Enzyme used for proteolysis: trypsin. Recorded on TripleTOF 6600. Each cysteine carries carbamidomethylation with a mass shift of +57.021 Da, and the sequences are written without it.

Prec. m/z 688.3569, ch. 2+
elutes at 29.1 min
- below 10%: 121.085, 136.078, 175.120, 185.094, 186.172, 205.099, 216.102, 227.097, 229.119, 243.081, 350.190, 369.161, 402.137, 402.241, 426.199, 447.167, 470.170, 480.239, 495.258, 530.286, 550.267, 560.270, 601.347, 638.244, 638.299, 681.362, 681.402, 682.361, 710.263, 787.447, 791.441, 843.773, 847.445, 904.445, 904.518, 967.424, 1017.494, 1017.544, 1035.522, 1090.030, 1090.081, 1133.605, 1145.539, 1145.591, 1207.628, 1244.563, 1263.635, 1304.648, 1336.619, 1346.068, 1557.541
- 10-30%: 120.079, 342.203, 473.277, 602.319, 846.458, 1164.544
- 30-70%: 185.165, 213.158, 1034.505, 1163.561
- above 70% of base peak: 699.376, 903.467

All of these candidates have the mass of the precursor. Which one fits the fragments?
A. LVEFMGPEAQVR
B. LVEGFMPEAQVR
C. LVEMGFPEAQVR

Best fit: C

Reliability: firm, 99%
Fragment matches: 175.120 is y1 | 402.241 is y3 | 473.277 is y4 | 602.319 is y5 | 699.376 is y6 | 350.190 is y6 2+ | 846.458 is y7 | 903.467 is y8 | 1034.505 is y9 | 1163.561 is y10 | 213.158 is b2 | 342.203 is b3 | 681.362 is y6-H2O | 682.361 is y6-NH3 | 1017.494 is y9-NH3 | 1145.539 is y10-H2O | 185.165 is a2 | 229.119 is VE internal | 426.199 is PEAQ internal | 120.079 is Imm-F